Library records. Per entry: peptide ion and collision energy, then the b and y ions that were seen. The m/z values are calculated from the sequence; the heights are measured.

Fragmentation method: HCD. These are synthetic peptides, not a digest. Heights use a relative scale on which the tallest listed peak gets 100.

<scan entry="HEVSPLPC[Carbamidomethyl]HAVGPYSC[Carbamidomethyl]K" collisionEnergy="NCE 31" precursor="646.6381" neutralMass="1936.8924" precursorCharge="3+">
<peaks>
  <pt peak_mz="267.1088" ab="100" annotation="b2+"/>
  <pt peak_mz="711.3130" ab="80" annotation="y6+"/>
  <pt peak_mz="638.2841" ab="77" annotation="y11++"/>
  <pt peak_mz="663.3461" ab="77" annotation="b6+"/>
  <pt peak_mz="810.3815" ab="55" annotation="y7+"/>
  <pt peak_mz="881.4186" ab="49" annotation="y8+"/>
  <pt peak_mz="564.7664" ab="46" annotation="b10++"/>
  <pt peak_mz="453.2092" ab="41" annotation="b4+"/>
  <pt peak_mz="529.2478" ab="39" annotation="b9++"/>
  <pt peak_mz="394.1755" ab="33" annotation="y3+"/>
  <pt peak_mz="307.1435" ab="32" annotation="y2+"/>
  <pt peak_mz="1275.5609" ab="31" annotation="y11+"/>
  <pt peak_mz="920.4294" ab="30" annotation="b8+"/>
  <pt peak_mz="366.1772" ab="29" annotation="b3+"/>
  <pt peak_mz="654.2916" ab="27" annotation="y5+"/>
  <pt peak_mz="509.7424" ab="26" annotation="y9++"/>
  <pt peak_mz="1018.4775" ab="25" annotation="y9+"/>
  <pt peak_mz="743.3525" ab="23" annotation="y13++"/>
  <pt peak_mz="642.8113" ab="21" annotation="b12++"/>
  <pt peak_mz="786.8685" ab="21" annotation="y14++"/>
  <pt peak_mz="147.1128" ab="16" annotation="y1+"/>
  <pt peak_mz="836.4027" ab="15" annotation="y15++"/>
  <pt peak_mz="614.3006" ab="13" annotation="b11++"/>
  <pt peak_mz="900.9240" ab="10" annotation="y16++"/>
  <pt peak_mz="1178.5082" ab="9" annotation="y10+"/>
  <pt peak_mz="275.6346" ab="8" annotation="b5++"/>
  <pt peak_mz="589.7577" ab="7" annotation="y10++"/>
  <pt peak_mz="772.8694" ab="6" annotation="b14++"/>
  <pt peak_mz="550.2620" ab="5" annotation="b5+"/>
  <pt peak_mz="557.2388" ab="5" annotation="y4+"/>
  <pt peak_mz="694.8261" ab="4" annotation="y12++"/>
  <pt peak_mz="1485.6978" ab="3" annotation="y13+"/>
  <pt peak_mz="332.1767" ab="2" annotation="b6++"/>
  <pt peak_mz="380.7030" ab="2" annotation="b7++"/>
  <pt peak_mz="760.3988" ab="2" annotation="b7+"/>
  <pt peak_mz="816.3854" ab="2" annotation="b15++"/>
  <pt peak_mz="1227.5939" ab="2" annotation="b11+"/>
  <pt peak_mz="1388.6449" ab="2" annotation="y12+"/>
  <pt peak_mz="460.7184" ab="1" annotation="b8++"/>
  <pt peak_mz="1057.4884" ab="1" annotation="b9+"/>
  <pt peak_mz="1284.6154" ab="1" annotation="b12+"/>
</peaks>
</scan>

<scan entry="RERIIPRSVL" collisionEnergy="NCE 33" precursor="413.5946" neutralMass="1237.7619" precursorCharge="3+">
<peaks>
  <pt peak_mz="571.3562" ab="100" annotation="y5+"/>
  <pt peak_mz="221.6297" ab="46" annotation="b3++"/>
  <pt peak_mz="132.1019" ab="33" annotation="y1+"/>
  <pt peak_mz="334.7137" ab="24" annotation="b5++"/>
  <pt peak_mz="684.4403" ab="18" annotation="y6+"/>
  <pt peak_mz="797.5244" ab="18" annotation="y7+"/>
  <pt peak_mz="286.1510" ab="9" annotation="b2+"/>
  <pt peak_mz="477.3164" ab="9" annotation="y8++"/>
  <pt peak_mz="541.8376" ab="9" annotation="y9++"/>
  <pt peak_mz="555.3362" ab="9" annotation="b4+"/>
  <pt peak_mz="554.3409" ab="8" annotation="b9++"/>
  <pt peak_mz="474.3035" ab="7" annotation="y4+"/>
  <pt peak_mz="278.1717" ab="4" annotation="b4++"/>
  <pt peak_mz="286.1818" ab="4" annotation="y5++"/>
  <pt peak_mz="231.1703" ab="3" annotation="y2+"/>
  <pt peak_mz="461.2907" ab="3" annotation="b7++"/>
</peaks>
</scan>

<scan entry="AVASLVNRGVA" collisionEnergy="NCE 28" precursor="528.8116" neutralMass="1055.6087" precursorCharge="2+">
<peaks>
  <pt peak_mz="886.5105" ab="100" annotation="y9+"/>
  <pt peak_mz="615.3573" ab="95" annotation="y6+"/>
  <pt peak_mz="171.1128" ab="93" annotation="b2+"/>
  <pt peak_mz="815.4734" ab="62" annotation="y8+"/>
  <pt peak_mz="516.2889" ab="46" annotation="y5+"/>
  <pt peak_mz="728.4413" ab="37" annotation="y7+"/>
  <pt peak_mz="242.1499" ab="34" annotation="b3+"/>
  <pt peak_mz="434.7536" ab="26" annotation="b9++"/>
  <pt peak_mz="868.4999" ab="24" annotation="b9+"/>
  <pt peak_mz="329.1819" ab="16" annotation="b4+"/>
  <pt peak_mz="442.2660" ab="16" annotation="b5+"/>
  <pt peak_mz="443.7589" ab="13" annotation="y9++"/>
  <pt peak_mz="484.2878" ab="9" annotation="b10++"/>
  <pt peak_mz="364.7243" ab="6" annotation="y7++"/>
  <pt peak_mz="811.4785" ab="6" annotation="b8+"/>
  <pt peak_mz="189.1234" ab="4" annotation="y2+"/>
  <pt peak_mz="402.2459" ab="4" annotation="y4+"/>
  <pt peak_mz="406.2429" ab="4" annotation="b8++"/>
  <pt peak_mz="408.2403" ab="4" annotation="y8++"/>
  <pt peak_mz="541.3344" ab="4" annotation="b6+"/>
  <pt peak_mz="246.1448" ab="2" annotation="y3+"/>
  <pt peak_mz="493.2931" ab="2" annotation="y10++"/>
  <pt peak_mz="967.5684" ab="2" annotation="b10+"/>
</peaks>
</scan>

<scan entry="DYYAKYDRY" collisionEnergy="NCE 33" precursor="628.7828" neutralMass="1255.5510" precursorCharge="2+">
<peaks>
  <pt peak_mz="815.4046" ab="100" annotation="y6+"/>
  <pt peak_mz="744.3675" ab="61" annotation="y5+"/>
  <pt peak_mz="616.2725" ab="60" annotation="y4+"/>
  <pt peak_mz="978.4680" ab="45" annotation="y7+"/>
  <pt peak_mz="279.0975" ab="44" annotation="b2+"/>
  <pt peak_mz="489.7376" ab="41" annotation="y7++"/>
  <pt peak_mz="338.1823" ab="19" annotation="y2+"/>
  <pt peak_mz="442.1609" ab="19" annotation="b3+"/>
  <pt peak_mz="408.2060" ab="18" annotation="y6++"/>
  <pt peak_mz="571.2693" ab="18" annotation="y8++"/>
  <pt peak_mz="453.2092" ab="16" annotation="y3+"/>
  <pt peak_mz="372.6874" ab="11" annotation="y5++"/>
  <pt peak_mz="538.2458" ab="5" annotation="b8++"/>
  <pt peak_mz="513.1980" ab="4" annotation="b4+"/>
  <pt peak_mz="182.0812" ab="2" annotation="y1+"/>
  <pt peak_mz="321.1501" ab="2" annotation="b5++"/>
  <pt peak_mz="804.3563" ab="2" annotation="b6+"/>
</peaks>
</scan>

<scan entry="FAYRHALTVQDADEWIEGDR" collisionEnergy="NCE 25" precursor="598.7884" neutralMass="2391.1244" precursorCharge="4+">
<peaks>
  <pt peak_mz="809.3864" ab="100" annotation="b14++"/>
  <pt peak_mz="476.2100" ab="78" annotation="y4+"/>
  <pt peak_mz="589.2940" ab="58" annotation="y5+"/>
  <pt peak_mz="744.8651" ab="40" annotation="b13++"/>
  <pt peak_mz="651.8331" ab="30" annotation="b11++"/>
  <pt peak_mz="347.1674" ab="29" annotation="y3+"/>
  <pt peak_mz="902.4261" ab="29" annotation="b15++"/>
  <pt peak_mz="775.3734" ab="18" annotation="y6+"/>
  <pt peak_mz="687.3517" ab="15" annotation="b12++"/>
  <pt peak_mz="295.1506" ab="12" annotation="y5++"/>
  <pt peak_mz="594.3196" ab="10" annotation="b10++"/>
  <pt peak_mz="388.1903" ab="9" annotation="y6++"/>
  <pt peak_mz="175.1190" ab="5" annotation="y1+"/>
  <pt peak_mz="601.9531" ab="4" annotation="b15+++"/>
  <pt peak_mz="746.3733" ab="4" annotation="b6+"/>
  <pt peak_mz="1059.5735" ab="4" annotation="b9+"/>
  <pt peak_mz="434.8912" ab="3" annotation="b11+++"/>
  <pt peak_mz="480.7561" ab="3" annotation="b8++"/>
  <pt peak_mz="530.2903" ab="3" annotation="b9++"/>
  <pt peak_mz="859.4573" ab="3" annotation="b7+"/>
  <pt peak_mz="904.4159" ab="3" annotation="y7+"/>
  <pt peak_mz="1019.4429" ab="3" annotation="y8+"/>
  <pt peak_mz="430.2323" ab="2" annotation="b7++"/>
  <pt peak_mz="958.9681" ab="2" annotation="b16++"/>
  <pt peak_mz="1617.7656" ab="2" annotation="b14+"/>
  <pt peak_mz="219.1128" ab="1" annotation="b2+"/>
  <pt peak_mz="290.1459" ab="1" annotation="y2+"/>
  <pt peak_mz="373.6903" ab="1" annotation="b6++"/>
  <pt peak_mz="396.5489" ab="1" annotation="b10+++"/>
  <pt peak_mz="675.3362" ab="1" annotation="b5+"/>
  <pt peak_mz="960.5050" ab="1" annotation="b8+"/>
</peaks>
</scan>

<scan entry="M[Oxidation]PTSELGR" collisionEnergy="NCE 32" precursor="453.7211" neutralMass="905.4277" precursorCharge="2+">
<peaks>
  <pt peak_mz="662.3468" ab="100" annotation="y6+"/>
  <pt peak_mz="561.2991" ab="88" annotation="y5+"/>
  <pt peak_mz="759.3995" ab="71" annotation="y7+"/>
  <pt peak_mz="345.2245" ab="58" annotation="y3+"/>
  <pt peak_mz="232.1404" ab="57" annotation="y2+"/>
  <pt peak_mz="245.0954" ab="42" annotation="b2+"/>
  <pt peak_mz="380.2034" ab="40" annotation="y7++"/>
  <pt peak_mz="474.2671" ab="34" annotation="y4+"/>
  <pt peak_mz="175.1190" ab="16" annotation="y1+"/>
  <pt peak_mz="346.1431" ab="5" annotation="b3+"/>
  <pt peak_mz="281.1532" ab="2" annotation="y5++"/>
  <pt peak_mz="331.6770" ab="2" annotation="y6++"/>
  <pt peak_mz="562.2177" ab="2" annotation="b5+"/>
</peaks>
</scan>

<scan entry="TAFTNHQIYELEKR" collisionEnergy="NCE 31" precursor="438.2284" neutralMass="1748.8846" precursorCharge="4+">
<peaks>
  <pt peak_mz="674.3832" ab="100" annotation="y5+"/>
  <pt peak_mz="545.3406" ab="86" annotation="y4+"/>
  <pt peak_mz="837.4465" ab="77" annotation="y6+"/>
  <pt peak_mz="526.6072" ab="75" annotation="y12+++"/>
  <pt peak_mz="173.0921" ab="72" annotation="b2+"/>
  <pt peak_mz="608.3276" ab="67" annotation="y9++"/>
  <pt peak_mz="715.8730" ab="59" annotation="y11++"/>
  <pt peak_mz="303.2139" ab="57" annotation="y2+"/>
  <pt peak_mz="432.2565" ab="57" annotation="y3+"/>
  <pt peak_mz="175.1190" ab="52" annotation="y1+"/>
  <pt peak_mz="419.2269" ab="39" annotation="y6++"/>
  <pt peak_mz="665.3491" ab="37" annotation="y10++"/>
  <pt peak_mz="477.5844" ab="32" annotation="y11+++"/>
  <pt peak_mz="273.1739" ab="26" annotation="y4++"/>
  <pt peak_mz="950.5306" ab="25" annotation="y7+"/>
  <pt peak_mz="360.2012" ab="18" annotation="y8+++"/>
  <pt peak_mz="1078.5891" ab="18" annotation="y8+"/>
  <pt peak_mz="443.9019" ab="15" annotation="y10+++"/>
  <pt peak_mz="550.2863" ab="13" annotation="y13+++"/>
  <pt peak_mz="539.7982" ab="12" annotation="y8++"/>
  <pt peak_mz="405.8875" ab="10" annotation="y9+++"/>
  <pt peak_mz="475.7689" ab="10" annotation="y7++"/>
  <pt peak_mz="337.6952" ab="9" annotation="y5++"/>
  <pt peak_mz="724.3463" ab="8" annotation="b12++"/>
  <pt peak_mz="789.4072" ab="7" annotation="y12++"/>
  <pt peak_mz="152.1106" ab="4" annotation="y2++"/>
  <pt peak_mz="421.2082" ab="4" annotation="b4+"/>
</peaks>
</scan>

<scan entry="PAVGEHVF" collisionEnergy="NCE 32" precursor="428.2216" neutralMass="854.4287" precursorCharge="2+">
<peaks>
  <pt peak_mz="296.1479" ab="100" annotation="b6++"/>
  <pt peak_mz="169.0972" ab="99" annotation="b2+"/>
  <pt peak_mz="591.2885" ab="84" annotation="b6+"/>
  <pt peak_mz="454.2296" ab="54" annotation="b5+"/>
  <pt peak_mz="758.3832" ab="52" annotation="y7+"/>
  <pt peak_mz="687.3461" ab="39" annotation="y6+"/>
  <pt peak_mz="402.2136" ab="36" annotation="y3+"/>
  <pt peak_mz="588.2776" ab="23" annotation="y5+"/>
  <pt peak_mz="166.0863" ab="22" annotation="y1+"/>
  <pt peak_mz="268.1656" ab="17" annotation="b3+"/>
  <pt peak_mz="265.1547" ab="16" annotation="y2+"/>
  <pt peak_mz="325.1870" ab="7" annotation="b4+"/>
  <pt peak_mz="345.6821" ab="7" annotation="b7++"/>
  <pt peak_mz="531.2562" ab="4" annotation="y4+"/>
  <pt peak_mz="690.3569" ab="3" annotation="b7+"/>
</peaks>
</scan>

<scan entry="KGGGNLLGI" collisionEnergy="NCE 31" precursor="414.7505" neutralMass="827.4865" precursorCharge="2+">
<peaks>
  <pt peak_mz="527.2936" ab="100" annotation="b6+"/>
  <pt peak_mz="189.1234" ab="66" annotation="y2+"/>
  <pt peak_mz="132.1019" ab="50" annotation="y1+"/>
  <pt peak_mz="414.2096" ab="33" annotation="b5+"/>
  <pt peak_mz="640.3777" ab="31" annotation="b7+"/>
  <pt peak_mz="697.3992" ab="17" annotation="b8+"/>
  <pt peak_mz="300.1666" ab="3" annotation="b4+"/>
  <pt peak_mz="302.2074" ab="3" annotation="y3+"/>
  <pt peak_mz="186.1237" ab="1" annotation="b2+"/>
</peaks>
</scan>

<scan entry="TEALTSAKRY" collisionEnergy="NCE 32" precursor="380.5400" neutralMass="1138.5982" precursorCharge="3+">
<peaks>
  <pt peak_mz="725.3940" ab="100" annotation="y6+"/>
  <pt peak_mz="624.3464" ab="65" annotation="y5+"/>
  <pt peak_mz="363.2007" ab="63" annotation="y6++"/>
  <pt peak_mz="455.2613" ab="43" annotation="y8++"/>
  <pt peak_mz="419.7427" ab="31" annotation="y7++"/>
  <pt peak_mz="537.3143" ab="26" annotation="y4+"/>
  <pt peak_mz="231.0975" ab="25" annotation="b2+"/>
  <pt peak_mz="182.0812" ab="16" annotation="y1+"/>
  <pt peak_mz="312.6768" ab="16" annotation="y5++"/>
  <pt peak_mz="466.2773" ab="15" annotation="y3+"/>
  <pt peak_mz="519.7825" ab="12" annotation="y9++"/>
  <pt peak_mz="838.4781" ab="12" annotation="y7+"/>
  <pt peak_mz="338.1823" ab="7" annotation="y2+"/>
  <pt peak_mz="269.1608" ab="6" annotation="y4++"/>
  <pt peak_mz="302.1347" ab="5" annotation="b3+"/>
</peaks>
</scan>